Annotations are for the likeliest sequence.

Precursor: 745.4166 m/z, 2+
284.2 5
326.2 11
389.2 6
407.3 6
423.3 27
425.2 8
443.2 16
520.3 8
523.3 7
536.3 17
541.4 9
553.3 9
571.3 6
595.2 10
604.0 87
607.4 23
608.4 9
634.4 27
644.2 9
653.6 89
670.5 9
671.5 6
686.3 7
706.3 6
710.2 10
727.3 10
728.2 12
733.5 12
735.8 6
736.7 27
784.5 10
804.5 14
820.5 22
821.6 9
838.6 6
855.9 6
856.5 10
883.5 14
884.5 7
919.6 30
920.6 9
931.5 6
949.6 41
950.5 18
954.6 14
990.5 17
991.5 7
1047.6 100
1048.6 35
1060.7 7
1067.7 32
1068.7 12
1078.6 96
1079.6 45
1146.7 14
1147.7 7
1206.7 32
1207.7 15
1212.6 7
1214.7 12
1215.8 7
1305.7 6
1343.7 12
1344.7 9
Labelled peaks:
423.3,y3 +FEK
536.3,y4 +L
607.4,y5 +A
706.3,y6 +V
820.5,y7 +N
949.6,y8 +E
1078.6,y9 +E
1206.7,y10 +K
604.0,y10^2
1305.7,y11 +V
653.6,y11^2
710.2,y12^2 +L
284.2,b3 +ALV
541.4,b5 +KE
670.5,b6 +E
784.5,b7 +N
883.5,b8 +V
954.6,b9 +A
1067.7,b10 +L
1214.7,b11 +F
1343.7,b12 +E
931.5,y8-H2O
1060.7,y9-H2O
523.3,b5-H2O
736.7,p-H2O^2
608.4,y5 13C
821.6,y7 13C
884.5,b8 13C
950.5,y8 13C
1068.7,b10 13C
1079.6,y9 13C
1207.7,y10 13C
1215.8,b11 13C
1344.7,b12 13C
Peptide call: ALVKEENVALFEK (0.99)
Mods: none
Molecular formula: C68H112N16O21
Share of listed intensity explained: 64%
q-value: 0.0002
Order taken from the database: none

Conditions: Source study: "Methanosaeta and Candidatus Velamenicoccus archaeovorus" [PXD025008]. Recorded for this sample: run type: fraction series; organism: Methanosaeta and Candidatus Velamenicoccus archaeovorus (enrichment culture); material: cells; medium: methanogenic medium with limonene as carbon source; extract: 10 000 S pellet (10kS cells); fraction: gel slice 04. Digestion enzyme: trypsin. Setup: LTQ Orbitrap Velos, CID. Fragment m/z values are accurate only to about 0.5.